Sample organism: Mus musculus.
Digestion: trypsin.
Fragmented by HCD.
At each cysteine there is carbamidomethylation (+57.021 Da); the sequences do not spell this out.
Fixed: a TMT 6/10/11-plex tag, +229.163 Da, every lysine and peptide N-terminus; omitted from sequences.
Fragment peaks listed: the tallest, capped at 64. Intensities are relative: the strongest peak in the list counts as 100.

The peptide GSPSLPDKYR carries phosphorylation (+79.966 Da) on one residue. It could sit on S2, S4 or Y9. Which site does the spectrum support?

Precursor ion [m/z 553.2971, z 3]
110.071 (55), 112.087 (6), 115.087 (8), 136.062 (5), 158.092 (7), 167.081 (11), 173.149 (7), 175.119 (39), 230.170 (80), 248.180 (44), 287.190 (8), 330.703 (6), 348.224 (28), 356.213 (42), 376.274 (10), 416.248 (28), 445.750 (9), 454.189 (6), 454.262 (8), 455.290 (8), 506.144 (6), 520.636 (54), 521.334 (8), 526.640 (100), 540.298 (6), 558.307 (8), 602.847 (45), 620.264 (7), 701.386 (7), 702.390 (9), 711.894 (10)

Modified at S2: GS[+79.9663]PSLPDKYR. The fragment evidence, b2 at 454.189 and y8++ at 602.847, agrees with S2 but not with S4. Localization to S2 is in line with y3++ at 348.224, y5++ at 454.262 and y8++ at 602.847; localization to Y9 is not.

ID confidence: confident, 99%
Peak identities:
- y1, 175.12
- y3++, 348.22
- y5++, 454.26
- y8++, 602.85
- b1, 287.19
- b2, 454.19
- y1-NH3, 158.09
- y5-NH3++, 445.75
- b2-H3PO4, 356.21
- b4-H3PO4, 540.30
- b4-H2O, 620.26
- parent-H3PO4+++, 520.64
- Imm-R-NH3, 112.09
- intact tag, 230.17